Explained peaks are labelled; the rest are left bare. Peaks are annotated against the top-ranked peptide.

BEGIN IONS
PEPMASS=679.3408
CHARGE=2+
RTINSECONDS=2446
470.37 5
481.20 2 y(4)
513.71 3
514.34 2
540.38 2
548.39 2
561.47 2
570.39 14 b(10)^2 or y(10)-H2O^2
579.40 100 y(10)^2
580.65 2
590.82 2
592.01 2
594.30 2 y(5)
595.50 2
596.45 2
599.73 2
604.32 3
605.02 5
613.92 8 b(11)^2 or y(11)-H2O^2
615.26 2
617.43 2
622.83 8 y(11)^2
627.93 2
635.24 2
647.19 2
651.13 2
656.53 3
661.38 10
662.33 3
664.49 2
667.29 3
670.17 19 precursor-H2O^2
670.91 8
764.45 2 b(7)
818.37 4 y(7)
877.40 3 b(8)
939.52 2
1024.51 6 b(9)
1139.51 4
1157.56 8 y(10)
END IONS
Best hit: LSPNQSHLFDSL
Confidence: confident
PTMs: none
Formula: C60H92N16O20
Calculated monoisotopic mass: 1356.6674 Da
Precursor error: -0.2 ppm
Backbone bonds with an ion: 6 of 11
Neutral mass: 1356.667 Da
Cleavage: one end was not made by the enzyme
Order taken from the database: P3-Q5, S6-H7, D10-L12

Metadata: Sample details: run type: standard; material: synthetic tryptic peptide pool. Instrument and fragmentation method: Orbitrap Fusion ETD, CID. Fragment masses are of low resolution, good to about 0.5 m/z. The peptides are synthetic standards.